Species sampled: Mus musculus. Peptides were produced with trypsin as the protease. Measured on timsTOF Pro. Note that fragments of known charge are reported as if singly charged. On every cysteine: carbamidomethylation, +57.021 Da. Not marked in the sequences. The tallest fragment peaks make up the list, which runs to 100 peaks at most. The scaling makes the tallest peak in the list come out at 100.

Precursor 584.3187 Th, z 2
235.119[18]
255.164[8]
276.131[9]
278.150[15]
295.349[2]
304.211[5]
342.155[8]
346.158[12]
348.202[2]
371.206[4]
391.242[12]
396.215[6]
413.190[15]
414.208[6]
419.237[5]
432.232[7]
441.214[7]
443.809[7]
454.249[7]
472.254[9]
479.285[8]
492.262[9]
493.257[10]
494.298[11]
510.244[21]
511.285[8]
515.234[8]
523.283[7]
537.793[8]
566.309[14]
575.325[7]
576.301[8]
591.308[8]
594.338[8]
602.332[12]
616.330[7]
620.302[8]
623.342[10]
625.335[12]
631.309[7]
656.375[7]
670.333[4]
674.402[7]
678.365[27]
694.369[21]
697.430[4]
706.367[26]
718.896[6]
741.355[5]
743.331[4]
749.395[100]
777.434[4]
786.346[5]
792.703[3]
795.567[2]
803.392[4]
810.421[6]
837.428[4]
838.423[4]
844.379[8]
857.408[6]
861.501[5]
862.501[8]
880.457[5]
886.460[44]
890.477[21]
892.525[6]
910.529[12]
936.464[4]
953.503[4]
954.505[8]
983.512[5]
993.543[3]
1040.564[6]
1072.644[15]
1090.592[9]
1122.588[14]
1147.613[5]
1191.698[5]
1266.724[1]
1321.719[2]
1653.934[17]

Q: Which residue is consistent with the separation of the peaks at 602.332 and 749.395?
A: gap=147.063; residue=phenylalanine (F); residue mass=147.068

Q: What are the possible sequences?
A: ALPHFGAPVMK [0.99]

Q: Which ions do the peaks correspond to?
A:
mz,ion
278.15,y2
342.16,int HFG
348.20,int LPH
391.24,a4
396.22,b8²⁺
413.19,int HFGA
419.24,b4
492.26,y9²⁺
510.24,int PHFGA
566.31,b5
575.33,precursor-H2O²⁺
602.33,y6
623.34,b6
694.37,b7
749.40,y7
886.46,y8
890.48,b9
983.51,y9

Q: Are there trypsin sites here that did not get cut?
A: Count: 0.

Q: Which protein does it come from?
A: IQ domain-containing protein N (Iqcn, A0A1D5RMD1), residues 382 to 392.

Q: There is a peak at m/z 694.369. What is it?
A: The peak at m/z 694.369 belongs to b7, i.e. the first 7 residues (ALPHFGA), charge 1+.

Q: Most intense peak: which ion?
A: For m/z 749.395, the assignment is y7: the last 7 residues (FGAPVMK), charge 1+.